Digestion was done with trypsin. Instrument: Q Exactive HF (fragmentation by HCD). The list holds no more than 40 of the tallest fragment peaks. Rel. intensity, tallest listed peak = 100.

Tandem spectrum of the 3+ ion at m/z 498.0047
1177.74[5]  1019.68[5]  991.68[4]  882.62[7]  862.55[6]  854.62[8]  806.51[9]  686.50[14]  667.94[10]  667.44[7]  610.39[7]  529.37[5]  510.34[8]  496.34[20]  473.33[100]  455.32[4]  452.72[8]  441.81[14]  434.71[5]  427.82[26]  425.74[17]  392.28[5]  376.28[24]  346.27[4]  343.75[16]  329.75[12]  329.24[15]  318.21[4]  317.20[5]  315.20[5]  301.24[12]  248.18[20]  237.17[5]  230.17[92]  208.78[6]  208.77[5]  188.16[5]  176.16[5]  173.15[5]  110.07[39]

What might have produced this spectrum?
{"[TMT6plex]-VK[TMT6plex]PVHPK[TMT6plex]": 0.99}

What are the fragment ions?
110.07 is immonium H, 230.17 is cleaved tag, 237.17 is y2++, 301.24 is a1, 329.24 is b1, 343.75 is b2++, 376.28 is y1, 392.28 is b3++, 441.81 is b4++, 455.32 is y2-H2O, 473.33 is y2, 510.34 is b5++, 610.39 is y3, 686.50 is b2, 806.51 is y5, 854.62 is a4, 882.62 is b4, 991.68 is a5, 1019.68 is b5

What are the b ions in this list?
b1, b2, b3, b4 and b5.

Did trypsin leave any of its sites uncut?
There are none.